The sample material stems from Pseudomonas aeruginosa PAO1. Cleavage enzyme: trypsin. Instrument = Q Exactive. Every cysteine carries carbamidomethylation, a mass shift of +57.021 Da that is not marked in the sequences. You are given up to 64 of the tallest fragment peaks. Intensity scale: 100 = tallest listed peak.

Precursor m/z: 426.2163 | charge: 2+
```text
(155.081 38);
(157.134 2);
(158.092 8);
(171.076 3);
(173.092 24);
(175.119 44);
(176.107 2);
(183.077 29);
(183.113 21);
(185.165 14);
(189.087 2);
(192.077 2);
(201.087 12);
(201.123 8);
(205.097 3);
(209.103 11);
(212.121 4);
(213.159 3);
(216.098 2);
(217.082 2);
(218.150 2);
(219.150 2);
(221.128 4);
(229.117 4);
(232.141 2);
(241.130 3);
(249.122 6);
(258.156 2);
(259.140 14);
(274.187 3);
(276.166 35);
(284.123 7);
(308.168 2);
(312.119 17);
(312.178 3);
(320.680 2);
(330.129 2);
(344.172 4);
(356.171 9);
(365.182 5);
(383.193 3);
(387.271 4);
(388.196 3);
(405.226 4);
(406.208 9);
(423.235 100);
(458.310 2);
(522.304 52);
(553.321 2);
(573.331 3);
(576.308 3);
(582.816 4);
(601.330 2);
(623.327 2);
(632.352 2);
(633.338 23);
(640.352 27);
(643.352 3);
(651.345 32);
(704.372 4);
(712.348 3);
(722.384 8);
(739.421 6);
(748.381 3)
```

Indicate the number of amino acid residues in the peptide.
Residue count: 7.

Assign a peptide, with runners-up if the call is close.
- EAEVFTR (prob. 0.99)

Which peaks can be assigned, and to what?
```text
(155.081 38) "unassigned";
(157.134 2) "unassigned";
(158.092 8) "y(1)-NH3";
(171.076 3) "unassigned";
(173.092 24) "a(2)";
(175.119 44) "y(1)";
(176.107 2) "unassigned";
(183.077 29) "b(2)-H2O";
(183.113 21) "unassigned";
(185.165 14) "unassigned";
(189.087 2) "unassigned";
(192.077 2) "unassigned";
(201.087 12) "b(2)";
(201.123 8) "internal-EV-CO";
(205.097 3) "unassigned";
(209.103 11) "unassigned";
(212.121 4) "unassigned";
(213.159 3) "unassigned";
(216.098 2) "unassigned";
(217.082 2) "unassigned";
(218.150 2) "unassigned";
(219.150 2) "unassigned";
(221.128 4) "internal-FT-CO";
(229.117 4) "internal-EV";
(232.141 2) "unassigned";
(241.130 3) "unassigned";
(249.122 6) "internal-FT";
(258.156 2) "y(2)-H2O";
(259.140 14) "y(2)-NH3";
(274.187 3) "unassigned";
(276.166 35) "y(2)";
(284.123 7) "unassigned";
(308.168 2) "unassigned";
(312.119 17) "b(3)-H2O";
(312.178 3) "unassigned";
(320.680 2) "unassigned";
(330.129 2) "b(3)";
(344.172 4) "unassigned";
(356.171 9) "unassigned";
(365.182 5) "unassigned";
(383.193 3) "unassigned";
(387.271 4) "unassigned";
(388.196 3) "unassigned";
(405.226 4) "y(3)-H2O";
(406.208 9) "y(3)-NH3";
(423.235 100) "y(3)";
(458.310 2) "unassigned";
(522.304 52) "y(4)";
(553.321 2) "unassigned";
(573.331 3) "unassigned";
(576.308 3) "unassigned";
(582.816 4) "unassigned";
(601.330 2) "unassigned";
(623.327 2) "unassigned";
(632.352 2) "unassigned";
(633.338 23) "y(5)-H2O";
(640.352 27) "unassigned";
(643.352 3) "unassigned";
(651.345 32) "y(5)";
(704.372 4) "y(6)-H2O";
(712.348 3) "unassigned";
(722.384 8) "y(6)";
(739.421 6) "unassigned";
(748.381 3) "unassigned"
```

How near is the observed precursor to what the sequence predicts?
With a calculated m/z of 426.2165, the error comes to -0.5 ppm.

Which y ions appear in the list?
y1, y2, y3, y4, y5 and y6.

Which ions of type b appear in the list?
b2 and b3.